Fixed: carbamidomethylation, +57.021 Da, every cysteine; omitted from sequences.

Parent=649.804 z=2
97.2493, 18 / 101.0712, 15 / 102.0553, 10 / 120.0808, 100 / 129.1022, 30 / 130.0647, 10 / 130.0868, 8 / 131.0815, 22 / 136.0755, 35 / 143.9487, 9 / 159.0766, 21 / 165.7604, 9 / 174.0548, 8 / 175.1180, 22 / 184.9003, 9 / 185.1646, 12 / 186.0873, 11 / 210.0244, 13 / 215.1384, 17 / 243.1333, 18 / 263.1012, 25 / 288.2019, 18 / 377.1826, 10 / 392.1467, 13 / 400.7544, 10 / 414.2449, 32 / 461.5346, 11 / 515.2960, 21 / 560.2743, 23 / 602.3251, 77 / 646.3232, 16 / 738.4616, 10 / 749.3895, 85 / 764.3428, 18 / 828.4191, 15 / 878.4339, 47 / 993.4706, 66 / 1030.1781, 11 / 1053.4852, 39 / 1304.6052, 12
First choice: SAFDEFSTPAAR [very strong, 99%]
Modified residues: none
Molecular formula: C57H83N15O20
Theoretical neutral mass: 1297.5939 Da
Backbone bonds with an ion: 8 of 11
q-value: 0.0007
Observed mass: 1297.593 Da
Residues whose order the peaks leave open: S1-A2, P9-A11
Assigned peaks: imm(F) = 120.0808, y7 = 749.3895, y6 = 602.3251, y9 = 993.4706, y8 = 878.4339, y4 = 414.2449, int FD = 263.1012, y1 = 175.1180, a2 = 131.0815, b2 = 159.0766, y5 = 515.2960, int FDE = 392.1467, imm(E) = 102.0553

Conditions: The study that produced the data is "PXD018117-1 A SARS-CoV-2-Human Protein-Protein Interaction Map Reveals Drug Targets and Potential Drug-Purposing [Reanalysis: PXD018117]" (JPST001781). Proteolysis was carried out with trypsin. The mass spectrometer was Q Exactive Plus.